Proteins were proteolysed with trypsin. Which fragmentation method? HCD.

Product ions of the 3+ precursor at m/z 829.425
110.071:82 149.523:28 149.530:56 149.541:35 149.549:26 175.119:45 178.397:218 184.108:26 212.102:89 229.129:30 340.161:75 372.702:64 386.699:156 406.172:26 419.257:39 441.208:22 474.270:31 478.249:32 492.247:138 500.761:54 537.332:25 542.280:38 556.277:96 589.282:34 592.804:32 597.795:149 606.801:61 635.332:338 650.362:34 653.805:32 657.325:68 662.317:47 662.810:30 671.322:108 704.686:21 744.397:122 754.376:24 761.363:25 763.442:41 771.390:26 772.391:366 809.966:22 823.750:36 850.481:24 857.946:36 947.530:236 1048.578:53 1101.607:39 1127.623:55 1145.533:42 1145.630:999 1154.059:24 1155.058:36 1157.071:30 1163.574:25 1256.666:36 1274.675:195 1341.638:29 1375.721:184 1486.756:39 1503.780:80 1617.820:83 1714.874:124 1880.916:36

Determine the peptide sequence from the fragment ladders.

At charge 3+, a precursor m/z of 829.425 gives a neutral mass of 2485.253 Da.

Here is the y series, read from the C-terminus and starting from water plus a proton (19.018):
y1 175.119: +156.101 = R
y ion 650.362: +475.243 = a gap that this step does not resolve
y ion 763.442: +113.080 = L/I
y ion 850.481: +87.039 = S
y ion 947.530: +97.049 = P
y ion 1048.578: +101.048 = T
y ion 1145.630: +97.052 = P
y ion 1274.675: +129.045 = E
y ion 1375.721: +101.046 = T
y ion 1503.780: +128.059 = Q
y ion 1617.820: +114.040 = N
y ion 1714.874: +97.054 = P
What remains between the final y ion and the whole peptide (MH+)? 771.39 = a gap that this step does not resolve

b series, N-terminal end first, starting from the mass of a proton (1.007):
b1 419.257: +418.250 = N with the terminal +304.21
b3 635.332: +216.075 = a gap consistent with C + L/I, or D + T, or E + S
b4 772.391: +137.059 = H
b ion 1341.638: +569.247 = a gap that this step does not resolve

Reading, N- to C-terminus: (+304.21)-N[216.075]HPNQTEPTPSL[475.243]R (unresolved stretches are given as masses). L = Leu or Ile.

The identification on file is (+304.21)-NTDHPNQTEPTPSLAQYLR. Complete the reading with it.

The gap of 216.075 is TD, calculated 216.075.
The gap of 475.243 is AQYL, calculated 475.243.
Total: 2485.252 Da calculated, 2485.253 Da from the precursor.

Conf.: 0.99
Annotated peaks: {"y1+": 175.119, "y5+": 650.362, "y6+": 763.442, "y7+": 850.481, "y8+": 947.530, "y8++": 474.270, "y9+": 1048.578, "y10+": 1145.630, "y11+": 1274.675, "y12+": 1375.721, "y13+": 1503.780, "y14+": 1617.820, "y15+": 1714.874, "y15++": 857.946, "b1+": 419.257, "b3+": 635.332, "b4+": 772.391, "b4++": 386.699, "b6++": 492.247, "b7++": 556.277, "b8++": 606.801, "b9+": 1341.638, "b9++": 671.322, "y10-H2O+": 1127.623, "y11-H2O+": 1256.666, "y13-NH3+": 1486.756, "b4-H2O+": 754.376, "b8-H2O++": 597.795, "b9-H2O++": 662.317, "b9-NH3++": 662.810, "b11-H2O++": 761.363, "a4+": 744.397, "precursor-NH3+++": 823.750, "int PN-CO": 184.108, "int PN": 212.102, "int PNQ": 340.161, "int PNQT": 441.208, "immonium H": 110.071}